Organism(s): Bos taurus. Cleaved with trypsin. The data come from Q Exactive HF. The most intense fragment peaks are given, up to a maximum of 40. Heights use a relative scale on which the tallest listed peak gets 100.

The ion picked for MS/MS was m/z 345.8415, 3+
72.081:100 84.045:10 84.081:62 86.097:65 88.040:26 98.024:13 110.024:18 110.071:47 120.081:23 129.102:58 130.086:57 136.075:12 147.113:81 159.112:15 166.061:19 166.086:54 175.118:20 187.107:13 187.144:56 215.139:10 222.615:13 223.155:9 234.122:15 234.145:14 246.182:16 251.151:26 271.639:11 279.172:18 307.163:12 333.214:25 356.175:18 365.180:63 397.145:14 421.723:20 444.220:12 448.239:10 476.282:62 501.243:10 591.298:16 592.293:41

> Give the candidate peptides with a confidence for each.
AMGIAGSDVSK 0.99

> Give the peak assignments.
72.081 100 immonium V
84.045 10 none
84.081 62 immonium K-17
86.097 65 immonium L/I
88.040 26 immonium D
98.024 13 none
110.024 18 none
110.071 47 none
120.081 23 none
129.102 58 y1-18
130.086 57 y1-17
136.075 12 none
147.113 81 y1
159.112 15 none
166.061 19 none
166.086 54 none
175.118 20 none
187.107 13 none
187.144 56 none
215.139 10 none
222.615 13 none
223.155 9 none
234.122 15 none
234.145 14 y2
246.182 16 none
251.151 26 none
271.639 11 none
279.172 18 none
307.163 12 none
333.214 25 y3
356.175 18 none
365.180 63 none
397.145 14 none
421.723 20 none
444.220 12 b5
448.239 10 y4
476.282 62 none
501.243 10 b6
591.298 16 none
592.293 41 y6

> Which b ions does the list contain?
b5 and b6.

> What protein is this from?
Sodium/potassium-transporting ATPase subunit alpha-1 (ATP1A1, Q08DA1), residues 731 to 741; the same sequence is also encoded elsewhere (other genes: 3).